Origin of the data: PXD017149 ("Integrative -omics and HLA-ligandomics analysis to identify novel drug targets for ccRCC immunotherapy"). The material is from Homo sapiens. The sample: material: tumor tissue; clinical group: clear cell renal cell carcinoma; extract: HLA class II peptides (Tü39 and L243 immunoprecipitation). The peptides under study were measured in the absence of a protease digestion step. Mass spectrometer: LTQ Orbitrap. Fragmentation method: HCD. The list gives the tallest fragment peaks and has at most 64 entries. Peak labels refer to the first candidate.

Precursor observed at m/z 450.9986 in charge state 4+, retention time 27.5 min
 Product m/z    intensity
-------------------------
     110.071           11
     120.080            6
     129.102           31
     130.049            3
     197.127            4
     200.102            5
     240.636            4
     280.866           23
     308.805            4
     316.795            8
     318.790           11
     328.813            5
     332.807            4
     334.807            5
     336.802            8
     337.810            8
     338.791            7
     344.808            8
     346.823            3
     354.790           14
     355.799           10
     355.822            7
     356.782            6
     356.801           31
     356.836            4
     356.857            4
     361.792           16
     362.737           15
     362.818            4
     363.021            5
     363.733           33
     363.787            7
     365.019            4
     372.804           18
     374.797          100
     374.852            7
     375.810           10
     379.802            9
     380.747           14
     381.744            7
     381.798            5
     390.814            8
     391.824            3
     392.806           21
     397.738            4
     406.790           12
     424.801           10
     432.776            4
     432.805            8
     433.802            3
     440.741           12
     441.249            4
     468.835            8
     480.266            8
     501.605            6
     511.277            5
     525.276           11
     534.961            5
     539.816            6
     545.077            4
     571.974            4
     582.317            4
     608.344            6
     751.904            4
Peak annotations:
110.071	Imm-H
200.102	b2
240.636	y4^2
480.266	y4
501.605	y13^3
539.816	y10^2
608.344	y11^2
751.904	y13^2
What it could be:
- AQVTWHKRGGSLPARH | high
Calculated monoisotopic mass: 1799.9656 Da
Intensity explained: 8%
Bond coverage: 5 of 15
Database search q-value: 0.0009
From protein: Basement membrane-specific heparan sulfate proteoglycan core protein (HSPG2, P98160)
Observed mass: 1799.965 Da
Order taken from the database: A1-Q2, T4-W5, K7-L12, P13-H16